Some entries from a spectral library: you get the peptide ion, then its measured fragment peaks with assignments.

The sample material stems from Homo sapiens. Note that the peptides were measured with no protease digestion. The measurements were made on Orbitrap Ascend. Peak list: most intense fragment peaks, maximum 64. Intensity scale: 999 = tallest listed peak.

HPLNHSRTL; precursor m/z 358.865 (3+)
110.071	999	H immonium
115.087	20	?
121.040	21	?
129.102	46	?
135.035	45	?
160.951	21	?
183.149	216	internal PL-CO
183.341	20	?
211.144	61	internal PL
224.114	26	internal NH-CO
226.119	20	?
233.149	23	y2
235.119	73	b2
240.786	20	?
245.889	20	?
247.129	25	?
250.631	20	?
252.109	28	internal NH
275.125	33	?
287.007	47	?
287.489	28	?
298.169	24	y5-H2O 2+
307.173	39	y5 2+
315.495	38	?
321.169	36	?
324.987	43	?
325.187	28	internal PLN
326.966	51	?
330.192	115	b3-H2O
338.165	45	?
340.199	23	?
341.018	850	?
342.994	21	?
343.017	48	?
344.976	40	?
347.168	21	?
355.192	27	y6-H2O 2+
355.683	38	y6-NH3 2+
361.026	53	?
363.198	45	?
373.043	23	?
389.249	22	y3
403.219	24	?
412.191	21	?
412.224	79	y7-NH3 2+
420.737	52	y7 2+
444.235	55	b4-H2O
451.746	25	?
453.219	49	?
458.270	33	y4-H2O
460.259	32	y8-H2O 2+
460.753	56	y8-NH3 2+
462.247	36	b4
476.282	264	y4
577.000	66	?
613.342	127	y5
710.359	128	y6-NH3
727.384	429	y6
807.410	59	?
823.450	58	y7-NH3
840.471	145	y7
851.431	37	?
937.519	153	y8
943.923	28	?
Chance of being right: 99%